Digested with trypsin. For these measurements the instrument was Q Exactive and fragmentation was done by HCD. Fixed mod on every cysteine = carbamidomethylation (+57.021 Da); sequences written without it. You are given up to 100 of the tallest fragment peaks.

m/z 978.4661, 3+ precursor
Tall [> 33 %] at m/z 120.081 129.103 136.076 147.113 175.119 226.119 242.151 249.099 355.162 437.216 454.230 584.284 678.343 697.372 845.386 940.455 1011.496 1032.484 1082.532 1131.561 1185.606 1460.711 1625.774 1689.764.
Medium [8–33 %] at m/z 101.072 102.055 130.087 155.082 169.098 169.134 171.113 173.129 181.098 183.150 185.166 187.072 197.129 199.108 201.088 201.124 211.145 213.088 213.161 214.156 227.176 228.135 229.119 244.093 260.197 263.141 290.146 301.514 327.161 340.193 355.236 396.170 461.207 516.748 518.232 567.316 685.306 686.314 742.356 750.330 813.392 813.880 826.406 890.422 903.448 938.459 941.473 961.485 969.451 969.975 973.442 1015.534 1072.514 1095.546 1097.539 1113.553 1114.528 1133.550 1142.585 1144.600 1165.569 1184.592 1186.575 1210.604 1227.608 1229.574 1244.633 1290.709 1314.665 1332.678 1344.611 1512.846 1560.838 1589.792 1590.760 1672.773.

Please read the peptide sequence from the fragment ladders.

Precursor neutral mass is 2932.376 Da (m/z 978.4661, charge state 3+).

y ladder (C-terminus first), start = water + proton (19.018):
y1 175.119: +156.101 = R
y2 290.146: +115.027 = D
y3 437.216: +147.070 = F
y4 584.284: +147.068 = F
y5 697.372: +113.088 = L/I
y6 826.406: +129.034 = E
y7 940.455: +114.049 = N
y8 1011.496: +71.041 = A
y9 1082.532: +71.036 = A
y10 1229.574: +147.042 = M(+15.99)
y11 1344.611: +115.037 = D
y? 1689.764: +345.153 = a gap, not read here
End of the y ladder to MH+: 1243.62 = a gap, not read here

b ladder, starting at 1.007 for a proton, read from the N-terminus:
b2 242.151: +241.144 = maybe L/I + Q; order not shown
b3 355.236: +113.085 = L/I
b? 903.448: +548.212 = a gap, not read here
b? 1032.484: +129.036 = E
b? 1131.561: +99.077 = V
b? 1244.633: +113.072 = L/I
b? 1589.792: +345.159 = a gap, not read here

Partial sequence: [gap 241.144]L[gap 548.212]EVL[gap 345.159]DM[Oxidation]AANELFFDR. Any L could be I.

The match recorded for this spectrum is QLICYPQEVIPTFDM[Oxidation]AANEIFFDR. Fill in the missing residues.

QL accounts for the 241.144 gap (calc. 241.143).
C[Carbamidomethyl]YPQ accounts for the 548.212 gap (calc. 548.205).
PTF accounts for the 345.159 gap (calc. 345.169).
Calculated mass 2932.378 Da; observed 2932.376 Da.

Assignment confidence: almost certain, 99%
Assigned peaks:
| m/z | ion |
|---|---|
| 101.072 | a1 |
| 102.055 | E immonium |
| 120.081 | F immonium |
| 136.076 | Y immonium |
| 175.119 | y1 |
| 214.156 | a2 |
| 242.151 | b2 |
| 290.146 | y2 |
| 355.162 | int PQE |
| 355.236 | b3 |
| 437.216 | y3 |
| 454.230 | int PQEV |
| 461.207 | int PTFD |
| 567.316 | int PQEVI |
| 584.284 | y4 |
| 697.372 | y5 |
| 813.392 | y14-CH4SO++ |
| 826.406 | y6 |
| 845.386 | y14++ |
| 903.448 | b7 |
| 940.455 | y7 |
| 1011.496 | y8 |
| 1032.484 | b8 |
| 1082.532 | y9 |
| 1113.553 | b9-H2O |
| 1114.528 | b9-NH3 |
| 1131.561 | b9 |
| 1165.569 | y10-CH4SO |
| 1227.608 | b10-NH3 |
| 1229.574 | y10 |
| 1244.633 | b10 |
| 1344.611 | y11 |
| 1589.792 | b13 |
| 1625.774 | y14-CH4SO |
| 1689.764 | y14 |